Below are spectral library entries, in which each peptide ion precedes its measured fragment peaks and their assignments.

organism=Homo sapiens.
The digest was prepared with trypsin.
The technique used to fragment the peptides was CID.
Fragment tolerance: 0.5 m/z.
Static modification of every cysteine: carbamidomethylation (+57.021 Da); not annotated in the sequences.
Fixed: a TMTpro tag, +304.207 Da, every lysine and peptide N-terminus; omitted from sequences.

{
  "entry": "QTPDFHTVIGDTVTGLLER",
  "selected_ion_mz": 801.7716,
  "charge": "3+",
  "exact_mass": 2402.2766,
  "mass_to_charge": [433.31, 502.03, 515.69, 516.38, 534.40, 543.41, 544.56, 557.49, 566.49, 580.00, 587.45, 592.96, 593.80, 594.43, 598.15, 601.93, 607.18, 616.04, 658.65, 663.56, 672.38, 673.00, 688.43, 689.36, 701.19, 745.42, 746.50, 747.49, 748.59, 749.38, 750.07, 758.51, 759.32, 787.45, 790.10, 795.95, 820.54, 821.16, 822.04, 829.76, 830.63, 849.66, 858.86, 888.58, 889.61, 893.54, 894.58, 900.20, 909.31, 994.29, 1003.61, 1004.67, 1060.66, 1061.68, 1062.63, 1115.31, 1122.85, 1173.76, 1174.72, 1175.70, 1272.87, 1273.85, 1373.90, 1374.93],
  "relInt": [5, 10, 22, 12, 6, 5, 17, 63, 60, 6, 12, 9, 14, 8, 8, 6, 100, 48, 7, 15, 48, 34, 16, 7, 22, 5, 78, 29, 5, 6, 10, 26, 6, 15, 15, 5, 30, 31, 6, 41, 13, 18, 8, 21, 11, 21, 11, 11, 12, 12, 14, 8, 62, 45, 9, 14, 6, 43, 32, 8, 19, 11, 14, 15],
  "assignment": ["b1", "", "", "", "b2", "", "", "", "b7++", "", "y5", "", "", "", "", "", "", "b8++", "", "b9-H2O++", "b9++", "", "y6", "y6 iso1", "b10++", "", "b4", "b4 iso1", "", "b11-H2O++", "", "b11++", "", "y7", "", "prec-H2O+++", "", "", "", "y15++", "", "b13-H2O++", "b13++", "y8", "y8 iso1", "b5", "b5 iso1", "b14-H2O++", "b14++", "b16++", "y9", "y9 iso1", "y10", "y10 iso1", "", "b18++", "", "y11", "y11 iso1", "", "y12", "y12 iso1", "y13", "y13 iso1"]
}
Confidence: very strong

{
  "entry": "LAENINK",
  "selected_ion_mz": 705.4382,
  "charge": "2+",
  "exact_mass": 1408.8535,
  "mass_to_charge": [305.24, 388.18, 390.38, 418.35, 451.39, 489.40, 519.04, 548.39, 565.44, 590.82, 618.51, 619.51, 620.54, 631.96, 642.21, 669.58, 673.39, 674.20, 678.44, 679.48, 681.48, 684.17, 689.26, 693.49, 696.82, 697.75, 725.43, 732.58, 733.53, 753.70, 778.92, 782.73, 792.65, 806.50, 814.14, 815.29, 831.50, 832.81, 845.67, 846.57, 855.75, 869.18, 892.87, 898.12, 908.63, 921.61, 931.55, 938.83, 951.75, 959.67, 977.75, 980.79, 992.66, 993.63, 1105.86, 1180.83, 1248.89, 1249.88, 1250.95, 1251.94, 1252.92, 1253.88, 1254.92, 1255.95],
  "relInt": [21, 14, 21, 49, 36, 18, 31, 11, 45, 12, 41, 22, 24, 14, 11, 13, 28, 30, 24, 12, 15, 99, 27, 12, 100, 11, 10, 35, 11, 33, 13, 13, 32, 26, 16, 31, 11, 17, 46, 12, 32, 10, 17, 22, 20, 17, 11, 33, 11, 42, 11, 17, 97, 19, 14, 19, 55, 83, 35, 24, 42, 51, 57, 54],
  "assignment": ["", "", "a1", "b1", "y1", "b2", "", "", "y2", "", "b3", "b3 iso1", "", "", "", "", "", "", "y3", "y3 iso1", "", "", "", "", "prec-H2O++", "", "", "b4", "b4 iso1", "", "", "", "y4", "", "", "", "", "", "b5", "b5 iso1", "", "", "", "", "", "y5", "", "", "", "b6", "", "", "y6", "y6 iso1", "", "", "", "", "", "", "", "", "", ""]
}
Confidence: very strong

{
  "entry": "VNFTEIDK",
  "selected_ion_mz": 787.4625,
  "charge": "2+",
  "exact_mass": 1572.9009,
  "mass_to_charge": [376.29, 404.37, 451.38, 452.37, 518.50, 562.40, 566.43, 579.55, 580.49, 642.40, 648.18, 649.07, 665.44, 679.45, 680.17, 697.01, 735.46, 742.56, 743.55, 749.05, 752.61, 755.54, 758.52, 759.37, 762.77, 763.89, 764.61, 765.52, 766.62, 767.72, 778.72, 796.22, 801.06, 802.20, 808.65, 855.91, 856.64, 867.54, 877.70, 895.55, 899.19, 899.87, 909.69, 910.60, 955.23, 972.60, 1008.77, 1009.90, 1045.34, 1056.74, 1102.17, 1103.32, 1123.75, 1170.78, 1202.71, 1344.88, 1412.94, 1413.99, 1414.92, 1416.04, 1416.97, 1418.01, 1419.00, 1419.91],
  "relInt": [19, 21, 100, 14, 26, 16, 19, 18, 11, 20, 20, 12, 23, 18, 12, 20, 18, 32, 34, 15, 17, 74, 97, 18, 11, 12, 35, 15, 19, 34, 41, 40, 11, 15, 19, 14, 68, 11, 12, 13, 76, 14, 20, 11, 11, 15, 28, 14, 12, 11, 11, 16, 73, 52, 16, 21, 23, 43, 13, 15, 33, 23, 29, 27],
  "assignment": ["", "b1", "y1", "y1 iso1", "b2", "", "y2", "", "", "", "", "", "b3", "y3", "", "", "", "", "", "", "", "", "", "", "", "", "", "", "b4", "", "prec-H2O++", "", "", "", "y4", "", "", "", "b5-H2O", "b5", "", "", "y5", "y5 iso1", "", "", "b6", "b6 iso1", "", "y6", "", "", "b7", "y7", "", "", "", "", "", "", "", "", "", ""]
}
Confidence: very strong